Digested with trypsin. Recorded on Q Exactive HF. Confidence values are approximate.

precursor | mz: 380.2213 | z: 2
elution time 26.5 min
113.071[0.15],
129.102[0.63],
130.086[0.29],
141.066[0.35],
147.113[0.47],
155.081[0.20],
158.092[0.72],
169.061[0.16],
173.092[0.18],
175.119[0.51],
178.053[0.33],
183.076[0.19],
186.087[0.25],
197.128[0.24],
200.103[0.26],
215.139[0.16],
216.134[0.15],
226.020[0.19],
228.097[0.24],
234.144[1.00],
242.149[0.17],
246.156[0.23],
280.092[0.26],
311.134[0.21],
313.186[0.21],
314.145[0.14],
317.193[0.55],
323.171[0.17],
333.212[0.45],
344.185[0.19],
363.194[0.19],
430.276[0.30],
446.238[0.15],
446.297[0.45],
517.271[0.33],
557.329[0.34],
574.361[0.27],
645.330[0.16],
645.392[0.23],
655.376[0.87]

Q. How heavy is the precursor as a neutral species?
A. First m/z − 1.00728, then × 2: 758.428 Da.

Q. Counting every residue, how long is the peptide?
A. Residue count: 7.

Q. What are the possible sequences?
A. NAQLVSK 99%

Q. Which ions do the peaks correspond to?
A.
y1-H2O	129.102
y1-NH3	130.086
y1	147.113
a2	158.092
b2-NH3	169.061
b2	186.087
AQ internal	200.103
y4-NH3++	215.139
y2-H2O	216.134
y2	234.144
QL internal	242.149
AQL internal	313.186
b3	314.145
y3	333.212
y4	446.297
y5-NH3	557.329
y5	574.361
y6	645.392

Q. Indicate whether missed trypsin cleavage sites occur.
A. Missed cleavages: none.